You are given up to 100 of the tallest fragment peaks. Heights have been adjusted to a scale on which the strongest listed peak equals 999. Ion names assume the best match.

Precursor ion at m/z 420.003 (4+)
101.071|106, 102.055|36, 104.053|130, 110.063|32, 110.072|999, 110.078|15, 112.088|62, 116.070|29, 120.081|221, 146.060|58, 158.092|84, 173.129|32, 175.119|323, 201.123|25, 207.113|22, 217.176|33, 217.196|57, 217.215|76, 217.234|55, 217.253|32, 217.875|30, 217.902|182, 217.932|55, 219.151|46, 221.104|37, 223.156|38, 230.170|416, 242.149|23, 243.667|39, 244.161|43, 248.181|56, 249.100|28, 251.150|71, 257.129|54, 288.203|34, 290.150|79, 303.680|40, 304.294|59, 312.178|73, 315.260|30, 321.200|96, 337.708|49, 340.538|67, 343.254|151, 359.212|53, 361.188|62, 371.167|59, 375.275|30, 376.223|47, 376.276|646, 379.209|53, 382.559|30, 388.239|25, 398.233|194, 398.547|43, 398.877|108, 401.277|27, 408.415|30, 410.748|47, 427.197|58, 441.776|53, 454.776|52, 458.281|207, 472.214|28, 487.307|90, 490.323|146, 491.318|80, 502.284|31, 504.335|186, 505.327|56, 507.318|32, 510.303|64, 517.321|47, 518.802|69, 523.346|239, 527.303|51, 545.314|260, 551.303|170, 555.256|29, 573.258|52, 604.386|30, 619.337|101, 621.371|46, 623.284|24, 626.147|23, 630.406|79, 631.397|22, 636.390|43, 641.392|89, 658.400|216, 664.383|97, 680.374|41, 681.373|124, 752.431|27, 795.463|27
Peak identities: y1 376.276; y2 504.335; y3 641.392; y3 2+ 321.200; y5 2+ 441.776; y6 2+ 510.303; y6 3+ 340.538; b1 343.254; b2 458.281; b3 545.314; b4 658.400; b5 795.463; b5 2+ 398.233; b6 2+ 454.776; b7 2+ 518.802; y2-NH3 487.307; y2-NH3 2+ 244.161; y4-NH3 752.431; b3-H2O 527.303; a1 315.260; a3 517.321; a4 630.406; internal SL-CO 173.129; internal SL 201.123; internal LH-CO 223.156; internal LQ 242.149; internal LH 251.150; internal HLQ 379.209; Q immonium 101.071; H immonium 110.072; cleaved tag 230.170
Putative peptide: [TMT6plex]-LDSLHLQHQK[TMT6plex] - 0.99
Molecular formula: C69[13C]8H127N19[15N]2O20
Monoisotopic mass: 1675.9775 Da
Intensity explained: 52%
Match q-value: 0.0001

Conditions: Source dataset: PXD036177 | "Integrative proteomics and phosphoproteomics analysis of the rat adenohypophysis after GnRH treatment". Source organism: Rattus norvegicus. Sample details: material: adenohypophysis; multiplexed conditions: negative control and GnRH (gonadorelin) treated. Protease for the digest: trypsin. How were the spectra acquired? On Q Exactive HF, using HCD.